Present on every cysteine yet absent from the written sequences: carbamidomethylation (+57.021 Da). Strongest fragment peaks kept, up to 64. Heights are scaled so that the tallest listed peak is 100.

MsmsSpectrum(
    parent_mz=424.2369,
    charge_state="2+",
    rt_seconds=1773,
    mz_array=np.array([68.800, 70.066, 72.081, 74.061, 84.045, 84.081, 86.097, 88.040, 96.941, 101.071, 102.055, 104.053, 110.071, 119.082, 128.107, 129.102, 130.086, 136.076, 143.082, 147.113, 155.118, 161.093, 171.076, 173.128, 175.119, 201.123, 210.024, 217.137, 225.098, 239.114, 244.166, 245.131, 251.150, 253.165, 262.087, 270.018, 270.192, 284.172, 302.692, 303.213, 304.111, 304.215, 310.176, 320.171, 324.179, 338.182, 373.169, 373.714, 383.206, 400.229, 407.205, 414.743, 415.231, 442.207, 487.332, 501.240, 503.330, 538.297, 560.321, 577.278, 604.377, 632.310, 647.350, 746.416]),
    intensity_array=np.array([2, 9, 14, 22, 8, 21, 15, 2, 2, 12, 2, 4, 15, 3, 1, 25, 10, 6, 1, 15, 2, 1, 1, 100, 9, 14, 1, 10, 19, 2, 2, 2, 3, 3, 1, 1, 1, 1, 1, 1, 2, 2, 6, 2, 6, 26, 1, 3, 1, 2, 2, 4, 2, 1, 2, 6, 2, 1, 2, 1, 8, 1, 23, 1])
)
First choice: TVSHLYK - confident
Mods: none
Molecular formula: C39H62N10O11
Monoisotopic mass: 846.4600 Da
Bonds covered: 5 of 6
Precursor neutral mass: 846.459 Da
Peak assignments: 72.081: Imm-V, 74.061: a1, 84.081: Imm-K-17, 86.097: Imm-L/I, 110.071: Imm-H, 129.102: y1-18, 130.086: y1-17, 136.076: Imm-Y, 147.113: y1, 173.128: a2, 201.123: b2, 225.098: internal SH, 251.150: internal HL, 310.176: y2, 320.171: internal SHL-18, 324.179: y5^2, 338.182: internal SHL, 373.714: y6^2, 407.205: b4-18, 415.231: precursor-18^2, 538.297: b5, 560.321: y4, 647.350: y5, 746.416: y6

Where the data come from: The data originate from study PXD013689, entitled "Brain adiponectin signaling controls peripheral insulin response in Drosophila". The sample under study is from Drosophila melanogaster. Conditions of this sample: material: whole larvae lysate; extract: anti-Myc immunoprecipitation. Protease: trypsin. Analysis was carried out on Q Exactive.